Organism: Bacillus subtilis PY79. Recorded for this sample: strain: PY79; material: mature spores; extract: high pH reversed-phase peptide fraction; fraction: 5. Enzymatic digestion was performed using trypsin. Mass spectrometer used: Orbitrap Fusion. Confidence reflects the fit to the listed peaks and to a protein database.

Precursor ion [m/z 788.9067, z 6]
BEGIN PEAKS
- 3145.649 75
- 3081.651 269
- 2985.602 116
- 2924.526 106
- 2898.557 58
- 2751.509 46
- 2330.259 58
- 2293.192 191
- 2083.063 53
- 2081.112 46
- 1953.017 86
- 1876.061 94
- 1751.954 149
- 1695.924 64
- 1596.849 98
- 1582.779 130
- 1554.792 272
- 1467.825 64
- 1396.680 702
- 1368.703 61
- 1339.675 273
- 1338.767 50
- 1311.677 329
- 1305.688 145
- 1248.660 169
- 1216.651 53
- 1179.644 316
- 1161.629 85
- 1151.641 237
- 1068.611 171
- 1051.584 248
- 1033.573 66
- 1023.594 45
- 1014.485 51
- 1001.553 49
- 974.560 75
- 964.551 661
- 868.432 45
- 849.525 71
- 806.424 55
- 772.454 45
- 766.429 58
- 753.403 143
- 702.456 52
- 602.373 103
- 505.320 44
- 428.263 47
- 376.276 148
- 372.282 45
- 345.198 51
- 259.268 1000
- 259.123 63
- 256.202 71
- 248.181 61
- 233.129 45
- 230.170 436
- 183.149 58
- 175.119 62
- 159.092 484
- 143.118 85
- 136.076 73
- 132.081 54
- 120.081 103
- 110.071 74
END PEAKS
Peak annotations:
m/z 964.55: b4
m/z 159.09: imm. W
m/z 230.17: tag ion
m/z 1311.68: a7
m/z 1179.64: b6
m/z 1339.68: b7
m/z 1051.58: b5
m/z 1151.64: a6
m/z 2293.19: y18-CH4SO
m/z 753.40: y7-CH4SO
m/z 1582.78: b9
m/z 2985.60: y22-CH4SO
m/z 120.08: imm. F
m/z 1596.85: y12-CH4SO
m/z 1161.63: b6-H2O
m/z 110.07: imm. H
m/z 849.53: b3
m/z 1033.57: b5-H2O
m/z 1695.92: y13-CH4SO
m/z 175.12: y1
m/z 2898.56: y21-CH4SO
m/z 2083.06: y16-CH4SO
m/z 702.46: b2
m/z 345.20: b1
m/z 1338.77: y10-CH4SO
m/z 428.26: y4-CH4SO
m/z 2751.51: y20-CH4SO
m/z 868.43: y8-CH4SO
m/z 1023.59: a5
Candidate sequences: {"[+229.1629]-DK[+229.1629]FDSQC[+57.0215]GWPSFTK[+229.1629]PIEEEVEEK[+229.1629]LDTSHGM[+15.9949]IR": 0.90}
Precursor mass error: -1.2 ppm
Share of listed intensity explained: 50%
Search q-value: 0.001
Protein's organism: Bacillus subtilis
Precursor neutral mass: 4727.397 Da